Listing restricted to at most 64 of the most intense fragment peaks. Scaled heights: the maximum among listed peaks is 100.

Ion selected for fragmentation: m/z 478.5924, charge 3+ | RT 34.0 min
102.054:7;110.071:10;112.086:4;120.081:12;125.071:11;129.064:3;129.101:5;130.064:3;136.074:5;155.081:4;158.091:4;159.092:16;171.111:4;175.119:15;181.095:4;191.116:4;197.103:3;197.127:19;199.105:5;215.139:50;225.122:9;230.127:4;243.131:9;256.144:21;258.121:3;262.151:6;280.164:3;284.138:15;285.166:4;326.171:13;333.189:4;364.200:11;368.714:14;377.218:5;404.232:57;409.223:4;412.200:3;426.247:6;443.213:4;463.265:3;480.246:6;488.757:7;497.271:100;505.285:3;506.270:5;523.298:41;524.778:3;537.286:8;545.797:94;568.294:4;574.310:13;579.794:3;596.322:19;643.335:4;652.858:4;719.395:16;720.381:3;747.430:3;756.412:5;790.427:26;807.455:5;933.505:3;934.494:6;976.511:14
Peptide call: ELTPWAGRPPGPR (firm)
PTMs: none; Formula: C65H100N20O17; Monoisotopic mass: 1432.7575 Da; Share of listed intensity explained: 82%; Precursor neutral mass: 1432.755 Da; Residues whose order the peaks leave open: G7-R8, P10-P12
Annotation: y1 (175.119), y4 (426.247), y5 (523.298), y5^2 (262.151), y7^2 (368.714), y8 (807.455), y8^2 (404.232), y9^2 (497.271), y10^2 (545.797), y10^3 (364.200), y11^2 (596.322), y12^2 (652.858), b2 (243.131), y1-NH3 (158.091), y4-NH3 (409.223), y5-NH3 (506.270), y7-NH3 (719.395), y8-NH3 (790.427), y9-NH3 (976.511), y9-NH3^2 (488.757), y10-NH3^2 (537.286), b2-H2O (225.122), b3-H2O (326.171), a1 (102.054), a2 (215.139), int AG (129.064), int PG (155.081), int TP-CO (171.111), int TP-H2O (181.095), int TP (199.105), int WA-CO (230.127), int PW-CO (256.144), int WA (258.121), int PW (284.138), int AGR (285.166), int PWAG (412.200), int PWAGR (568.294), immonium R-NH3 (112.086), immonium W (159.092)

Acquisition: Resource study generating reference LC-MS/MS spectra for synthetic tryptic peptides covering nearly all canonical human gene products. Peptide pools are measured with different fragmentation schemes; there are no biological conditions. Sample details: run type: standard. Fragmentation = HCD. No biological sample was used; the peptides were synthesised.